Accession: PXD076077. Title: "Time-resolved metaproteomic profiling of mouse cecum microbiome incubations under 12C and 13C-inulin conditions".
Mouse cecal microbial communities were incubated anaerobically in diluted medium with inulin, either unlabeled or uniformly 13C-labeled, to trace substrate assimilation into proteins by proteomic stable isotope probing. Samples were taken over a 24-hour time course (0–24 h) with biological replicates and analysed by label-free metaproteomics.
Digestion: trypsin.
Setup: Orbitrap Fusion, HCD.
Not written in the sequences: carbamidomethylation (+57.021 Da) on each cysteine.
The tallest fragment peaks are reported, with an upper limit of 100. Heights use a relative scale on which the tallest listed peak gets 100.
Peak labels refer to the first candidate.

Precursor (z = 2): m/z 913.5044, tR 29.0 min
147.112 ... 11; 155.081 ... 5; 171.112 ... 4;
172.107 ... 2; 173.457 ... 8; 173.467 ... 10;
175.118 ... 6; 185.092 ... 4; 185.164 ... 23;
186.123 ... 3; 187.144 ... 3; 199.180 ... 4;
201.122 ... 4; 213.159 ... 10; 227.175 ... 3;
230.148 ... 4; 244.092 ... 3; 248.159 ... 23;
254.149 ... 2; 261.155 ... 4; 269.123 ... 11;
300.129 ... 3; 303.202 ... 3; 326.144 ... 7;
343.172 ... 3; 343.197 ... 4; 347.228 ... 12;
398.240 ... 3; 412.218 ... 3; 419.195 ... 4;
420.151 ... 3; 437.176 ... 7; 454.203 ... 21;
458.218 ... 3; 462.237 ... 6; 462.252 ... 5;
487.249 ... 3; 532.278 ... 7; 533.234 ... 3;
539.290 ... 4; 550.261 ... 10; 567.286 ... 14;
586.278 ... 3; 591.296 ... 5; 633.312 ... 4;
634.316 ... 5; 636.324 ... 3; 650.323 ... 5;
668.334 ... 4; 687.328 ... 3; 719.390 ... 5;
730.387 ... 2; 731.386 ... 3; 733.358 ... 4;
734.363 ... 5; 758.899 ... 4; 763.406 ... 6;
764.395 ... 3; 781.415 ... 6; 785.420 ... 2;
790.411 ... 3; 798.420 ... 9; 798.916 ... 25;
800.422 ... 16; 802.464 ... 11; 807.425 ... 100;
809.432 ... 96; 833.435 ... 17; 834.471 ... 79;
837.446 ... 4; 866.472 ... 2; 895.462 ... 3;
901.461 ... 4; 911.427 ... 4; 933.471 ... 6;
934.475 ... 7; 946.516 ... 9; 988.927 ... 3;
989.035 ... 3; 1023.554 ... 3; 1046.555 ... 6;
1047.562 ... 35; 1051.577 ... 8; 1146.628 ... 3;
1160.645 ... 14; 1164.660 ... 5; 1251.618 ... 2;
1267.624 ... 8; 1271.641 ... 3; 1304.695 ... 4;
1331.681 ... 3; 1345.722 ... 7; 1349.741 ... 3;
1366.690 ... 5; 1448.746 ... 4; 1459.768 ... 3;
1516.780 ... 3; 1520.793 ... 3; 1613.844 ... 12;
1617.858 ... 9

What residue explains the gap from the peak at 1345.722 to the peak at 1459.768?
Subtraction gives 114.046, which matches the residue mass of asparagine (N) (114.043).

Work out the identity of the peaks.
mz,ion
147.112,y1
248.159,y2
347.228,y3
462.252,y4
591.296,y5
719.390,y6
833.435,y7
946.516,y8
1047.562,y9
1160.645,y10
1345.722,y12
1459.768,y13
730.387,y13++
1516.780,y14
758.899,y14++
1613.844,y15
807.425,y15++
213.159,b2
230.148,y2-H2O
798.420,y15-H2O++
798.916,y15-NH3++
731.386,b14-H2O++
781.415,b15-NH3++
185.164,a2
254.149,VPG internal
269.123,PGN internal
300.129,NGQ internal
326.144,PGNG internal
343.197,QIT internal
454.203,PGNGQ internal
567.286,PGNGQI internal

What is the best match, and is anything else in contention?
1. LVPGNGQITINKEDVTK: very strong